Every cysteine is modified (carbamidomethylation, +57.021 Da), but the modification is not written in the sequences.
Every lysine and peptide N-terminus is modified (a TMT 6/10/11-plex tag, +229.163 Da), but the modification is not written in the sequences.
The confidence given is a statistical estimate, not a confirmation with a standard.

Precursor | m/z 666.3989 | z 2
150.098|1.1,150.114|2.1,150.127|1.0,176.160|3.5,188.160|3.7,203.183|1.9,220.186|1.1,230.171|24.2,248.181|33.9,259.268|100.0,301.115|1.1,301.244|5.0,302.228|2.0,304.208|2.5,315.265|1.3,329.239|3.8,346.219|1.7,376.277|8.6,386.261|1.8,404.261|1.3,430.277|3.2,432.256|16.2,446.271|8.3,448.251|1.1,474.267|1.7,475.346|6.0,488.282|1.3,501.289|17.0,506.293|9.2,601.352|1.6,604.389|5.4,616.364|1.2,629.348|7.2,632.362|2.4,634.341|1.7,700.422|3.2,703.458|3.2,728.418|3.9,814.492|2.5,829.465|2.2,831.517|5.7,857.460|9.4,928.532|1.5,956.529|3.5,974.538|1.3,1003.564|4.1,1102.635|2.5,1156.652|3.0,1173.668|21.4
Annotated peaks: y1 +K = 376.277 | y2 +V = 475.346 | y3 +E = 604.389 | y4 +V = 703.458 | y5 +Q = 831.517 | y7 +GD = 1003.564 | b1 +V = 329.239 | b2 +G = 386.261 | b3 +D = 501.289 | b4 +Q = 629.348 | b5 +V = 728.418 | b6 +E = 857.460 | b7 +V = 956.529 | y5-17 = 814.492 | y6-18 = 928.532 | a1 = 301.244 | a4 = 601.352 | a5 = 700.422 | a6 = 829.465 | internal-GDQ = 301.115 | intact tag = 230.171
Ranked matches:
1. VGDQVEVK - 99%
Modifications: only the fixed ones | Bonds covered: 7 of 7 | Protein: Uncharacterized protein YabR (yabR, P37560) | Protein positions: 52-59 | Stretches of unproven order: none

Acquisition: Source organism: Bacillus subtilis PY79. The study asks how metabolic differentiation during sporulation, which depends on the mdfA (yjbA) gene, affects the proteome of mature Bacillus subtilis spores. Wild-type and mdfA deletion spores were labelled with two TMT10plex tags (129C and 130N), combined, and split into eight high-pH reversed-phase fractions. Conditions of this sample: strain: PY79; material: mature spores; extract: high pH reversed-phase peptide fraction; fraction: 8. Proteins were proteolysed with trypsin. Which instrument? Orbitrap Fusion.